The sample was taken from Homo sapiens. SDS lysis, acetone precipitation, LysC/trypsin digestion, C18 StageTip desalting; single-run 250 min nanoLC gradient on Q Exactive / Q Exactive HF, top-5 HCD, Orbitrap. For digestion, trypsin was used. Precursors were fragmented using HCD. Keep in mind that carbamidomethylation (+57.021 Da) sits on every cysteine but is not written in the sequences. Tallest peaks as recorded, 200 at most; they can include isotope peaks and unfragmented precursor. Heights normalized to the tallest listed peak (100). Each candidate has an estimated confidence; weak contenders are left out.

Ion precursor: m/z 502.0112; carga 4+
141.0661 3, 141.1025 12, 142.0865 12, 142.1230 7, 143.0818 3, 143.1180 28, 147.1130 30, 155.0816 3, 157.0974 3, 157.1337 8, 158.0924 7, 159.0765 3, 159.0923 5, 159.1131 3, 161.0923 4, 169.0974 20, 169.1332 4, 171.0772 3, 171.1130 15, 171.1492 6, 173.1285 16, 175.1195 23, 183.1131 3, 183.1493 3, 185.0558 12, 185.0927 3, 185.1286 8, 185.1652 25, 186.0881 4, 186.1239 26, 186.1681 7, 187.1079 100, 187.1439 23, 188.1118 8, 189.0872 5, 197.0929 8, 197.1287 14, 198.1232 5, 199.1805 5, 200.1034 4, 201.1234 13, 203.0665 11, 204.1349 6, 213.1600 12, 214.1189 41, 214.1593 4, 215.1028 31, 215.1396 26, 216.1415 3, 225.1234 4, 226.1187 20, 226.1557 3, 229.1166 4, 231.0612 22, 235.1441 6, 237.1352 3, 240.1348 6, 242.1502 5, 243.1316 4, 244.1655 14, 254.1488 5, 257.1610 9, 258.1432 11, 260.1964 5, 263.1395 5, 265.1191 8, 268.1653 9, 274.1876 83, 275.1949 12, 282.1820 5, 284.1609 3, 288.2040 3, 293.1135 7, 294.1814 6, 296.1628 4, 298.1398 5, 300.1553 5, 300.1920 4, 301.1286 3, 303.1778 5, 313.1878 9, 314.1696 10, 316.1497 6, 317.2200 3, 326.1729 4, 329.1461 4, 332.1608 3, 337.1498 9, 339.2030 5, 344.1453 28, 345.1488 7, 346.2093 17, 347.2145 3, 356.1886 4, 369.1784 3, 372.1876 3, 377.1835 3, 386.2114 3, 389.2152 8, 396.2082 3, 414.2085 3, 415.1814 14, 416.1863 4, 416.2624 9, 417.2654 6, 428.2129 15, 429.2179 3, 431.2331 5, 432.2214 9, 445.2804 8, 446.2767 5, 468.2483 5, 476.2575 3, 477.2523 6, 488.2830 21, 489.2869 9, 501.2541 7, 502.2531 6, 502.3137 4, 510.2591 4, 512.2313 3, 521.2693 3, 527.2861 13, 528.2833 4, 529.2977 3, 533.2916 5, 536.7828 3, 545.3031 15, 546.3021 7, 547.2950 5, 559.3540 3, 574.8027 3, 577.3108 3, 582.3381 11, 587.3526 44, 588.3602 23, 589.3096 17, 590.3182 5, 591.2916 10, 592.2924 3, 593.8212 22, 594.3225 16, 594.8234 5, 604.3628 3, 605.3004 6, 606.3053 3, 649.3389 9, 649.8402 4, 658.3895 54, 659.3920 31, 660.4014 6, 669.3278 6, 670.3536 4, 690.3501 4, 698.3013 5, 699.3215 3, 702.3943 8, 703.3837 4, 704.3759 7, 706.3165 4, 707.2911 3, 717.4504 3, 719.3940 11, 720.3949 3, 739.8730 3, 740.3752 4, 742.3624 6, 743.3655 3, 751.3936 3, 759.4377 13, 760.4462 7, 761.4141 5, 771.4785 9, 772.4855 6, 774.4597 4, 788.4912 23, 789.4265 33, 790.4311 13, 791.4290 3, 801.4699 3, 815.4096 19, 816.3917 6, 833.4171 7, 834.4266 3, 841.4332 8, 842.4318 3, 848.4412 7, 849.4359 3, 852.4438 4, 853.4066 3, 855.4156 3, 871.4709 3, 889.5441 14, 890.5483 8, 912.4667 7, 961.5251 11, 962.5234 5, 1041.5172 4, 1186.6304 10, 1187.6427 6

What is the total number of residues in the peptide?
Residues: 17.

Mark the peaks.
ion	m/z
y1 +K	147.11
y3 +AQ	346.21
y4 +V	445.28
y5 +H	582.34
y6 +H	719.39
y7 +Q(deam)	848.44
y8 +L	961.53
y9 2+ +Q	545.30
y10 +P	1186.63
y10 2+	593.82
y12 2+ +YE	739.87
b2 +DV	215.10
b3 +V	314.17
b4 +N	428.21
b5 +V	527.29
b6 +Y	690.35
y2-H2O	257.16
y2-NH3	258.14
y9-NH3 2+	536.78
y11-H2O 2+	649.34
b2-H2O	197.09
b3-H2O	296.16
b5-NH3	510.26
a2	187.11
internal VVN	313.19
internal PQL	339.20
internal NVY	377.18
internal EPQL	468.25
internal PQLQ(deam)HH	742.36
a2 isotope	188.11
y3 isotope	347.21
b4 isotope	429.22
y10 2+ isotope	594.32
y10 2+ 2nd isotope	594.82
y11-H2O 2+ isotope	649.84
y6 isotope	720.39
y12 2+ isotope	740.38
internal PQLQ(deam)HH isotope	743.37
y8 isotope	962.52
y10 isotope	1187.64

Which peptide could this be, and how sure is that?
1. DVVNVYEPQLQ(deam)HHVAQK 98%

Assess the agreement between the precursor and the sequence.
A theoretical m/z of 502.0089 puts the error at +4.6 ppm.

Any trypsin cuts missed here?
Missed sites: 0.

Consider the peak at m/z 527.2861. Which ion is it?
Assignment for m/z 527.2861: b5, i.e. the first 5 residues (DVVNV), charge 1+.